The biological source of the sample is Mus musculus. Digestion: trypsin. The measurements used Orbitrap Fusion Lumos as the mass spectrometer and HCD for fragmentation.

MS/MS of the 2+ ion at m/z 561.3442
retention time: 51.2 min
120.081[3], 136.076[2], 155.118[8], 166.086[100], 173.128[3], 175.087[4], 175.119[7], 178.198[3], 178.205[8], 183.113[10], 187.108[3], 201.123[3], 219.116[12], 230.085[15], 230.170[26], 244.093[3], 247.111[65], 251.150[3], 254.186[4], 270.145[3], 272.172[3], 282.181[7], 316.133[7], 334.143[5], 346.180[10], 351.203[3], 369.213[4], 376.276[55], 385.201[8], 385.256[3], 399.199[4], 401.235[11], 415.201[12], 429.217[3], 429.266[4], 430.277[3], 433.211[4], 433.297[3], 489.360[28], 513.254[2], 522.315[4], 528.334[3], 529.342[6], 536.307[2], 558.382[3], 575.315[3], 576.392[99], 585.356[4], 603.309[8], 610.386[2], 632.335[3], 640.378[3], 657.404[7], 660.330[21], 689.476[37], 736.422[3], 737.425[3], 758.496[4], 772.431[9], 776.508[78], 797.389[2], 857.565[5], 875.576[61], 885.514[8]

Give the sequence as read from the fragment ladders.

A precursor at m/z 561.3442 with charge 2+ means a neutral mass of 1120.674 Da.

y-ion ladder, read starting at the C-terminus, from H2O plus a proton (19.018):
y1 376.276: +357.258 = K(+229.16)
y2 489.360: +113.084 = L/I
y3 576.392: +87.032 = S
y4 689.476: +113.084 = L/I
y5 776.508: +87.032 = S
y6 875.576: +99.068 = V
Taking the last y ion from MH+ leaves 246.11 = a gap (could be M(+15.99) + V, in either order)

Here is the b series, read from the N-terminus and starting from a proton (1.007):
b2 247.111: +246.104 = a gap (could be M(+15.99) + V, in either order)
b3 346.180: +99.069 = V
b4 433.211: +87.031 = S

Partial sequence: <246.104>VSLSLK[TMT6plex]. L is written for L/I.

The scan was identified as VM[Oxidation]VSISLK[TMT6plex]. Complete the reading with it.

VM[Oxidation] weighs 246.104, for the gap of 246.104.
The whole peptide comes to 1120.673 Da, against 1120.674 measured.

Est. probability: 99%
Marked peaks:
* 376.28 = y1 +K[TMT6plex]
* 489.36 = y2 +L
* 576.39 = y3 +S
* 689.48 = y4 +I
* 776.51 = y5 +S
* 875.58 = y6 +V
* 247.11 = b2 +VM[Oxidation]
* 346.18 = b3 +V
* 433.21 = b4 +S
* 558.38 = y3-H2O
* 758.50 = y5-H2O
* 857.57 = y6-H2O
* 183.11 = b2-CH4SO
* 282.18 = b3-CH4SO
* 369.21 = b4-CH4SO
* 415.20 = b4-H2O
* 219.12 = a2
* 529.34 = parent-CH4SO^2
* 173.13 = int SI-CO
* 187.11 = int VS
* 201.12 = int SI
* 316.13 = int M[Oxidation]VS-H2O
* 334.14 = int M[Oxidation]VS
* 230.17 = intact tag